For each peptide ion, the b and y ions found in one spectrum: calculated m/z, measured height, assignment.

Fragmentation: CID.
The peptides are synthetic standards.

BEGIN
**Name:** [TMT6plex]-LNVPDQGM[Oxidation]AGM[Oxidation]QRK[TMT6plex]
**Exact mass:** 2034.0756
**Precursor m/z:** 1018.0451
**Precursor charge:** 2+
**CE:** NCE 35
m/z          INTENSITY    Annotation
--------------------------------------
376.2757     5            y1
457.2972     19           b2
556.3656     24           b3
570.2968     5            y8^2
634.3260     10           y9^2
740.3659     5            y11^2
768.4453     100          b5
789.9001     5            y12^2
807.4708     5            y4
830.4108     10           b13^2
846.9216     5            y13^2
864.4923     5            y5
896.5039     5            b6
935.5294     5            y6
1139.5863    14           y8
1267.6449    33           y9
1479.7246    19           y11
END

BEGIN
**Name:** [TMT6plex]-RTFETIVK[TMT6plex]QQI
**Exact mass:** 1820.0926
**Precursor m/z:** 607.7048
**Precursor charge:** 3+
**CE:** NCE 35
m/z          INTENSITY    Annotation
--------------------------------------
244.1631     3            b2^2
317.6974     9            b3^2
382.2186     33           b4^2
386.2713     9            b1
432.7425     27           b5^2
479.3184     6            y6^2
487.3190     3            b2
489.2845     61           b6^2
529.8422     3            y7^2
538.8187     30           b7^2
594.3635     3            y8^2
717.4477     100          b8^2
718.4215     27           y10^2
745.4769     48           y4
763.4300     6            b4
781.4769     36           b9^2
844.5453     36           y5
845.5062     30           b10^2
864.4777     9            b5
957.6295     6            y6
977.5618     12           b6
1058.6771    33           y7
1076.6301    6            b7
END

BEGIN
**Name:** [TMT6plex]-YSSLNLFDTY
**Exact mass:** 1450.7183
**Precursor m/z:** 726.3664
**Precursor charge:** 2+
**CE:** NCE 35
m/z          INTENSITY    Annotation
--------------------------------------
283.1288     24           y2
393.2336     6            b1
398.1558     24           y3
545.2242     41           y4
658.3083     12           y5
680.3817     24           b4
772.3512     18           y6
794.4246     29           b5
907.5087     100          b6
1054.5770    88           b7
1169.6040    41           b8
END

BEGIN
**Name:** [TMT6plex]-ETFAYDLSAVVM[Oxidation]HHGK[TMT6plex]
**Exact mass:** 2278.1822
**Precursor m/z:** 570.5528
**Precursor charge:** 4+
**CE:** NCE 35
m/z          INTENSITY    Annotation
--------------------------------------
285.6817     2            y3^2
351.5339     2            y7^3
354.2112     4            y4^2
359.2128     2            b1
375.2130     3            y8^3
376.2757     29           y1
404.2237     8            y9^3
427.7289     6            y5^2
433.2972     10           y2
441.9183     15           y10^3
460.2605     3            b2
477.2631     37           y6^2
480.2607     12           y11^3
526.7972     60           y7^2
534.6151     16           y12^3
558.2941     6            y13^3
562.3158     29           y8^2
605.8318     100          y9^2
607.3289     22           b3
616.3047     3            b14^3
635.3118     5            b15^3
640.9995     5            y15^3
662.3738     29           y10^2
678.3660     51           b4
707.4150     6            y4
719.8873     30           y11^2
801.4190     8            y12^2
841.4293     14           b5
854.4504     1            y5
956.4563     41           b6
1069.5403    3            b7
END

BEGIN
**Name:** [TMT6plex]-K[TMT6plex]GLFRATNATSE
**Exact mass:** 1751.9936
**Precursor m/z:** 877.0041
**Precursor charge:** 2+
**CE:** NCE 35
m/z          INTENSITY    Annotation
--------------------------------------
555.2829     1            y10^2
566.3738     7            b6^2
583.7936     1            y11^2
587.4281     26           b1
616.8976     16           b7^2
622.2679     4            y6
644.4496     11           b2
673.9191     100          b8^2
693.3050     3            y7
709.4376     37           b9^2
757.5336     13           b3
759.9615     40           b10^2
803.4775     85           b11^2
849.4061     12           y8
904.6021     9            b4
996.4745     9            y9
1060.7031    6            b5
1109.5586    5            y10
1131.7402    4            b6
1166.5801    50           y11
1232.7880    2            b7
1346.8309    3            b8
1417.8680    3            b9
1518.9156    3            b10
1605.9478    2            b11
END

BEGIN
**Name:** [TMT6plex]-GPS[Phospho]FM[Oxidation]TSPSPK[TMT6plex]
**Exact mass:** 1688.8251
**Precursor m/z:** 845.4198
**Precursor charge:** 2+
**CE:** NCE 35
m/z          INTENSITY    Annotation
--------------------------------------
287.1917     9            b1
372.7263     1            y5^2
376.2757     25           y1
384.2444     3            b2
473.3285     88           y2
551.2428     6            b3
560.3605     9            y3
570.3021     2            y8^2
653.8012     8            y9^2
657.4133     100          y4
698.3112     7            b4
702.3276     3            y10^2
744.4453     33           y5
946.3943     3            b6
992.5284     13           y7
1033.4263    3            b7
1130.4791    3            b8
1139.5968    46           y8
1217.5111    13           b9
1306.5952    5            y9
1314.5638    6            b10
1403.6479    3            y10
END

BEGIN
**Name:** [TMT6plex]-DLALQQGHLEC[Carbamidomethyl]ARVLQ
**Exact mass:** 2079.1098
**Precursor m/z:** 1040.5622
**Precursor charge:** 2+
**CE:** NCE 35
m/z          INTENSITY    Annotation
--------------------------------------
345.1971     19           b1
458.2812     14           b2
515.3300     3            y4
529.3184     11           b3
586.3671     5            y5
603.3456     3            b9^2
642.4024     11           b4
719.8646     5            y12^2
746.3978     8            y6
770.4610     16           b5
776.4067     3            y13^2
783.4008     5            b12^2
811.9252     3            y14^2
861.4514     32           b13^2
868.4672     16           y15^2
875.4404     14           y7
898.5195     14           b6
910.9856     30           b14^2
955.5410     19           b7
967.5276     100          b15^2
988.5244     14           y8
1092.6000    8            b8
1125.5834    8            y9
1182.6049    22           y10
1205.6840    8            b9
1310.6633    8            y11
1334.7266    11           b10
1438.7219    14           y12
1551.8060    5            y13
1622.8431    5            y14
1735.9272    14           y15
END

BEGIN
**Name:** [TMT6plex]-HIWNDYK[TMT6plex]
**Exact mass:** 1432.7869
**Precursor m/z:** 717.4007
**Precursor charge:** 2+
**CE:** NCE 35
m/z          INTENSITY    Annotation
--------------------------------------
367.2291     35           b1
376.2757     12           y1
477.7478     2            y5^2
480.3132     31           b2
539.3391     100          y2
654.3660     10           y3
666.3925     11           b3
768.4089     18           y4
780.4354     9            b4
895.4623     85           b5
954.4882     60           y5
1058.5258    7            b6
1067.5723    35           y6
END

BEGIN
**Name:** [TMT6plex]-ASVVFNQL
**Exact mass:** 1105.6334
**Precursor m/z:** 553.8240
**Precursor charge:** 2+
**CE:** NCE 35
m/z          INTENSITY    Annotation
--------------------------------------
260.1605     9            y2
301.2073     2            b1
374.2034     27           y3
487.3078     9            b3
521.2719     41           y4
586.3762     100          b4
620.3402     14           y5
733.4446     57           b5
847.4875     30           b6
975.5461     2            b7
END

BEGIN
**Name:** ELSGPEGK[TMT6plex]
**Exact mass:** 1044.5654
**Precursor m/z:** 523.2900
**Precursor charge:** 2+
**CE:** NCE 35
m/z          INTENSITY    Annotation
--------------------------------------
243.1339     6            b2
330.1660     40           b3
358.7107     29           y5^2
376.2757     45           y1
387.1874     6            b4
402.2267     100          y6^2
433.2972     96           y2
458.7687     11           y7^2
484.2402     9            b5
562.3398     8            y3
613.2828     13           b6
659.3926     33           y4
670.3043     14           b7
716.4140     17           y5
803.4460     17           y6
916.5301     13           y7
END